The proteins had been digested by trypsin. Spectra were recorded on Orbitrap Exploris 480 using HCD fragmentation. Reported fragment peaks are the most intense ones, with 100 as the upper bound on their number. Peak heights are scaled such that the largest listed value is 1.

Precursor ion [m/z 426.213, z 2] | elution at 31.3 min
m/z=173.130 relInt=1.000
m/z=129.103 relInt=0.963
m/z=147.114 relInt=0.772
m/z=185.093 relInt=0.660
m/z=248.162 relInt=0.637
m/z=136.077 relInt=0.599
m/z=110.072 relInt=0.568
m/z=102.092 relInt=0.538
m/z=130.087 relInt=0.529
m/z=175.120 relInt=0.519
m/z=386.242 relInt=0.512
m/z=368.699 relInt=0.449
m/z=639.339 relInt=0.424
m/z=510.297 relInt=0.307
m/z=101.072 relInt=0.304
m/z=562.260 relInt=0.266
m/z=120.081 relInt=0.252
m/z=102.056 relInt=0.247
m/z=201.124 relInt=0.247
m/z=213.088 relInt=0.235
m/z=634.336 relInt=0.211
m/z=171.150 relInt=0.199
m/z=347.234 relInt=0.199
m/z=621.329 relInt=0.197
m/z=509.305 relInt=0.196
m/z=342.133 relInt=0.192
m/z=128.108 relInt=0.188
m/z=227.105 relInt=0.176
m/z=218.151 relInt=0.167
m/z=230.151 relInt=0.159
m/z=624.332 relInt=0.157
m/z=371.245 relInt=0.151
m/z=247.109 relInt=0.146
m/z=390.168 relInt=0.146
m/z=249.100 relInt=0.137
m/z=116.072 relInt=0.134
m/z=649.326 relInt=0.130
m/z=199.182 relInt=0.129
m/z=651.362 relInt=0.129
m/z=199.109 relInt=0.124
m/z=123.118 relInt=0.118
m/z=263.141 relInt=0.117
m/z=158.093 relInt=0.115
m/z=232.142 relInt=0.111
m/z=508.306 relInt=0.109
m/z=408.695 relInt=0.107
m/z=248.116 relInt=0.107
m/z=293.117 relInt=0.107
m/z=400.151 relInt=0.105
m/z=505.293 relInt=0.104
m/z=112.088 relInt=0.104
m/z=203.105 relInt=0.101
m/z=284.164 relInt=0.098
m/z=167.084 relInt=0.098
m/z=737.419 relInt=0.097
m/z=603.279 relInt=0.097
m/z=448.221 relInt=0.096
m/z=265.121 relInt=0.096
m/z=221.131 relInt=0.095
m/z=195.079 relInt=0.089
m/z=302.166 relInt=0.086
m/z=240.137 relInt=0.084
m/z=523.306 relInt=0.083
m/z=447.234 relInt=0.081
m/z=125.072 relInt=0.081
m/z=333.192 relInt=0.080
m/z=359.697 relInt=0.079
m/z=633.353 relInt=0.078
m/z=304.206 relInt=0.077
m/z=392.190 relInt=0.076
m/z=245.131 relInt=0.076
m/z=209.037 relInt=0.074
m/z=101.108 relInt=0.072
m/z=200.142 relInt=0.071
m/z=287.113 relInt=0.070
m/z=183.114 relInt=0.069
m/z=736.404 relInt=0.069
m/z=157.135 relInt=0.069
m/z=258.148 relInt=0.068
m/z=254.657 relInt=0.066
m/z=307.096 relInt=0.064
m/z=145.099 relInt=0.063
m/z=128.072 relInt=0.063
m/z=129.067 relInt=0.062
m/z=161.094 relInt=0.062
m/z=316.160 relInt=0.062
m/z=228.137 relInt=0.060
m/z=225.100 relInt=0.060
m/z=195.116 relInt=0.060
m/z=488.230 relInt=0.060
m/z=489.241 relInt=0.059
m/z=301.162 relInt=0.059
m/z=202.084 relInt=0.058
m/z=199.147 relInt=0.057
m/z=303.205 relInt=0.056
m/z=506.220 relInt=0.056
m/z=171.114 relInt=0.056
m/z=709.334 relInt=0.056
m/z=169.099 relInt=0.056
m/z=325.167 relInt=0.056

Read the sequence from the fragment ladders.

The neutral mass is 850.411 Da for the 2+ precursor at m/z 426.213.

The y series is read from the C-terminus and starts from water plus a proton (19.018):
y1 147.114: +128.096 = K
y2 248.162: +101.048 = T
y3 347.234: +99.072 = V
y4 510.297: +163.063 = Y
y5 639.339: +129.042 = E
Remaining mass between the last y ion and MH+: 212.08 = tentatively D + P, order unknown

From a start of one proton (1.007), the b ions read from the N-terminal end:
b2 213.088: +212.081 = tentatively D + P, order unknown
b3 342.133: +129.045 = E

Reading, N- to C-terminus: [212.081]EYVTK (unresolved stretches are given as masses).

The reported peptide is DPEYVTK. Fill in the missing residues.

- DP: calculated 212.080, observed 212.081
Calculated mass 850.407 Da; observed 850.411 Da.

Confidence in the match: near certain
Interpreted peaks: [(147.114, "y1"), (248.162, "y2"), (347.234, "y3"), (510.297, "y4"), (639.339, "y5"), (368.699, "y6(2+)"), (213.088, "b2"), (342.133, "b3"), (129.103, "y1-18"), (130.087, "y1-17"), (230.151, "y2-18"), (621.329, "y5-18"), (359.697, "y6-18(2+)"), (195.079, "b2-18"), (185.093, "a2"), (390.168, "int. PEY"), (489.241, "int. PEYV"), (101.108, "immonium K"), (102.056, "immonium E"), (136.077, "immonium Y")]